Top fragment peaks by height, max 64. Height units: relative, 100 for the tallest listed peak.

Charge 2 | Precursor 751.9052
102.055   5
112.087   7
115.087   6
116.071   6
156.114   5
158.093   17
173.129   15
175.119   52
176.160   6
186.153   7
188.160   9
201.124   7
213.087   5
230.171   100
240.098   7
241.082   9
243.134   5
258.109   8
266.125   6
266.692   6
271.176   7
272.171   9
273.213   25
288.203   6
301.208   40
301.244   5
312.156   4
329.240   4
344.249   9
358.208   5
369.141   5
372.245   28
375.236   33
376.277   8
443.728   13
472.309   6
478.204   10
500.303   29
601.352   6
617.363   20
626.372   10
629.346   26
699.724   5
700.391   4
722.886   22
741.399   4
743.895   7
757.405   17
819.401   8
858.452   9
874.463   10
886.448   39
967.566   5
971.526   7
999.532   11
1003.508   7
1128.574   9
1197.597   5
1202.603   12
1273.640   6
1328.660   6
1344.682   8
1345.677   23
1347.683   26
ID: (+229.16)-AAQEQELESLR
ID confidence: 99%
Mods: a TMT 6/10/11-plex tag on the N-terminus | Intensity explained: 69% | Cleavages seen: 10 of 10 | From protein: Coiled-coil domain-containing protein 22 (Ccdc22, Q9JIG7)
Annotated peaks: 102.055 is immonium E, 112.087 is immonium R-17, 158.093 is y1-17, 173.129 is int(SL-28), 175.119 is y1, 201.124 is int(SL), 230.171 is intact tag, 240.098 is int(QE-18), 243.134 is int(EL), 258.109 is int(QE), 271.176 is y2-17, 273.213 is a1, 288.203 is y2, 301.208 is b1, 344.249 is a2, 358.208 is y3-17, 372.245 is b2, 375.236 is y3, 472.309 is a3, 500.303 is b3, 601.352 is a4, 617.363 is y5, 629.346 is b4, 757.405 is b5, 858.452 is a6, 874.463 is y7, 886.448 is b6, 999.532 is b7, 1003.508 is y8, 1128.574 is b8, 1197.597 is b9-18, 1202.603 is y10

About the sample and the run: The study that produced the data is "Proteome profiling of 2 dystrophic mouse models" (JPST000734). organism=Mus musculus. Conditions of this sample: strain: C57BL/6 background; material: tibialis anterior muscle; health: mixed: healthy and Duchenne muscular dystrophy models; time: 16 weeks of age; multiplexed genotypes: wild type, mdx, mdx52 (3 mice each); fraction: IEF fraction 33. Proteins were digested with trypsin. MS/MS on Q Exactive, fragmentation by HCD.